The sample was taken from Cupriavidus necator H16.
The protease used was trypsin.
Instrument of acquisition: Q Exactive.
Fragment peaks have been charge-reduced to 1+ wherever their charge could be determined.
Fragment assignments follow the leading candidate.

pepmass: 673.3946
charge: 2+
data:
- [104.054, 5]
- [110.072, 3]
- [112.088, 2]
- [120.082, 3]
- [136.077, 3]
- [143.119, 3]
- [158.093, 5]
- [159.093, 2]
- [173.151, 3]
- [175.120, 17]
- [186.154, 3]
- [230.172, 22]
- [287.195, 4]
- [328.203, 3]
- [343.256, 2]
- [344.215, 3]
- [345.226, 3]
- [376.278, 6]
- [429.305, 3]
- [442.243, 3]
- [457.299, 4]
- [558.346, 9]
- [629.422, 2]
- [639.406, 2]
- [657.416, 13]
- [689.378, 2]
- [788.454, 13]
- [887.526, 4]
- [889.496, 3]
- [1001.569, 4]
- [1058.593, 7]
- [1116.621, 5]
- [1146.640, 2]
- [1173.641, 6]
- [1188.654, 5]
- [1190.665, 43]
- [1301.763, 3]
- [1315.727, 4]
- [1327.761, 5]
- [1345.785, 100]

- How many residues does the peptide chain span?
  11 residues in total.

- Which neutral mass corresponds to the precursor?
  By the relation M = (m/z − 1.00728) × 2, M is 1344.775 Da.

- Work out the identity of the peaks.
  m/z 175.120: y1
m/z 345.226: y3
m/z 689.378: y6
m/z 889.496: y8
m/z 287.195: b1
m/z 344.215: b2
m/z 457.299: b3
m/z 558.346: b4
m/z 657.416: b5
m/z 788.454: b6
m/z 887.526: b7
m/z 1001.569: b8
m/z 1058.593: b9
m/z 158.093: y1-17
m/z 328.203: y3-17
m/z 442.243: y4-17
m/z 639.406: b5-18
m/z 429.305: a3
m/z 629.422: a5
m/z 1345.785: precursor
m/z 104.054: immonium M
m/z 112.088: immonium R-17
m/z 230.172: tag ion

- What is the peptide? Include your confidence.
  [TMT6plex]-GGLTVMVNGIR, probability 0.99

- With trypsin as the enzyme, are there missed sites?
  Zero missed sites.

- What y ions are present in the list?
  y1, y3, y6 and y8.